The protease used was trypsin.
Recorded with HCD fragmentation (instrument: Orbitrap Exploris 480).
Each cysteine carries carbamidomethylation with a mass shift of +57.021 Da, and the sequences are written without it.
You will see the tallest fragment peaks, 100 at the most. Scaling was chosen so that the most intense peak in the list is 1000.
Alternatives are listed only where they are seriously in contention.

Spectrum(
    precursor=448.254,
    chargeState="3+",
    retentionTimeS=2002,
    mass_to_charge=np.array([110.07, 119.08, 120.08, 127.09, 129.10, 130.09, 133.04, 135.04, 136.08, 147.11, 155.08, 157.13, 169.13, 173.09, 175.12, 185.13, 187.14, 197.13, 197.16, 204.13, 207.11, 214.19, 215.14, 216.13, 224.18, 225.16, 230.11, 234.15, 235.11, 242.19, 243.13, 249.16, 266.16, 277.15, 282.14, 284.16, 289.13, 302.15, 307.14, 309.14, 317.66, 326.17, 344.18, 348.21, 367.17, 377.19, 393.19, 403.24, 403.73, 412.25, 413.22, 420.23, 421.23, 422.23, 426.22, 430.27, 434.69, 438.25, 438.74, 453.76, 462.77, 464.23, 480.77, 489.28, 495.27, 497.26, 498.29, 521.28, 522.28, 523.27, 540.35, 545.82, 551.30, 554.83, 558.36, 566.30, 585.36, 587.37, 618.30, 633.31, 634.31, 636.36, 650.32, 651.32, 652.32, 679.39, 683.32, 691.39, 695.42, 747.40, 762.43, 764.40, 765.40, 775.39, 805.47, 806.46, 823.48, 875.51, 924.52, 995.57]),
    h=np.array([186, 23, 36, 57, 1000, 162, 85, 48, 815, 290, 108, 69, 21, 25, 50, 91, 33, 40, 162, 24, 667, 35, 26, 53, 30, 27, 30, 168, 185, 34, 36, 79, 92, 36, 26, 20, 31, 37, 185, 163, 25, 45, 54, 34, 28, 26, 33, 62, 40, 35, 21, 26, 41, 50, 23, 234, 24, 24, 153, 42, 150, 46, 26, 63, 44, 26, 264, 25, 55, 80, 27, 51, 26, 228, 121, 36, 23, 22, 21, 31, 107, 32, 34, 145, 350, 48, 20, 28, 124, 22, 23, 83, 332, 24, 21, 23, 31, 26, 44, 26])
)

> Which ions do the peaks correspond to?
147.11,y1
234.15,y2
430.27,y4
558.36,y5
695.42,y6
348.21,y6^2+
823.48,y7
924.52,y8
462.77,y8^2+
995.57,y9
498.29,y9^2+
554.83,y10^2+
636.36,y11^2+
235.11,b2
129.10,y1-H2O
130.09,y1-NH3
216.13,y2-H2O
412.25,y4-H2O
540.35,y5-H2O
805.47,y7-H2O
806.46,y7-NH3
403.24,y7-H2O^2+
403.73,y7-NH3^2+
453.76,y8-H2O^2+
489.28,y9-H2O^2+
545.82,y10-H2O^2+
497.26,b9-NH3^2+
207.11,a2
155.08,int(AT-H2O)
157.13,int(LA-CO)
169.13,int(PV-CO)
173.09,int(AT)
185.13,int(LA)
197.13,int(PV)
230.11,int(TQ)
249.16,int(YL-CO)
266.16,int(HK)
277.15,int(YL)
284.16,int(PVS)
367.17,int(TQH)
495.27,int(TQHK)
110.07,immonium H
136.08,immonium Y

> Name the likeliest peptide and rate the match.
AYLATQHKPVSK
How sure: confident, 99%